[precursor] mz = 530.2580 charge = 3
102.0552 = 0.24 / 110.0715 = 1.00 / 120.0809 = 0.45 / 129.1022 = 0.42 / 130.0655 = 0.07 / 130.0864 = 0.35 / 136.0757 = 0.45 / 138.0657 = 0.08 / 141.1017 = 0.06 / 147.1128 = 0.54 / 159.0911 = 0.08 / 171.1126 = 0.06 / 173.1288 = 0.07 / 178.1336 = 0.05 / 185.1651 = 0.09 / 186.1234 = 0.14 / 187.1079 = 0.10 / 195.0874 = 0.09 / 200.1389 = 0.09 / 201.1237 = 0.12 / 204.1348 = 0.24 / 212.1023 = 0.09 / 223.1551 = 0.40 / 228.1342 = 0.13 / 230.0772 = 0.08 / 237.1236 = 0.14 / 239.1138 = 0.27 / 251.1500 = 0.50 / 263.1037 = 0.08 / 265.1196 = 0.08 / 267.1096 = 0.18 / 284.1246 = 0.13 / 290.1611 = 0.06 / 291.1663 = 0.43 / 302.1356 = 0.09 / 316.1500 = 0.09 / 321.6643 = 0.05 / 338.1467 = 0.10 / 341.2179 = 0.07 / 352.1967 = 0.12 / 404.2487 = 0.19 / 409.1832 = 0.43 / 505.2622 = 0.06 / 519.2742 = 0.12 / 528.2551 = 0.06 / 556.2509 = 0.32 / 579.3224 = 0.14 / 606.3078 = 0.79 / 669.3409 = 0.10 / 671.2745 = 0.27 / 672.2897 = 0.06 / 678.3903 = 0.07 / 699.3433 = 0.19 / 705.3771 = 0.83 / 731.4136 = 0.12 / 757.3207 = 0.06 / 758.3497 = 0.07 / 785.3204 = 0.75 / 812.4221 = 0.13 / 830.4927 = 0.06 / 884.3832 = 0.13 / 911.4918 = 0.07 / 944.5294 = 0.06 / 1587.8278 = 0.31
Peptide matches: {"HEAAFDNVVSDLSGK": "very high"}
Modifications: none
Elemental formula: C68H105N19O25
Theoretical neutral mass: 1587.7529 Da
Error: -0.5 ppm
Explained intensity: 68%
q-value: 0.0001
Species: Danio rerio
Order not fixed by the main ion series: H1-E2
Assigned peaks: Imm-E (102.0552), Imm-H (110.0715), Imm-F (120.0809), y1-18 (129.1022), y1-17 (130.0864), y1 (147.1128), int LS-28 (173.1288), y2-18 (186.1234), y2-17 (187.1079), int LS (201.1237), y2 (204.1348), int DN (230.0772), a2 (239.1138), int FD (263.1037), b2 (267.1096), int VSD-18 (284.1246), y3 (291.1663), int VSD (302.1356), int SDL (316.1500), b3 (338.1467), y4 (404.2487), b4 (409.1832), y5 (519.2742), a5 (528.2551), b5 (556.2509), y6 (606.3078), b6 (671.2745), y7 (705.3771), a7 (757.3207), b7 (785.3204), b8 (884.3832)

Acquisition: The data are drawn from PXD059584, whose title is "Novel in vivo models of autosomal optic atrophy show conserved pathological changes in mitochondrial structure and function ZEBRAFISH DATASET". This sample is of Danio rerio origin. The protease used was trypsin. Instrument used: Q Exactive. Where isotope peaks gave a fragment's charge, it was converted to its singly charged m/z.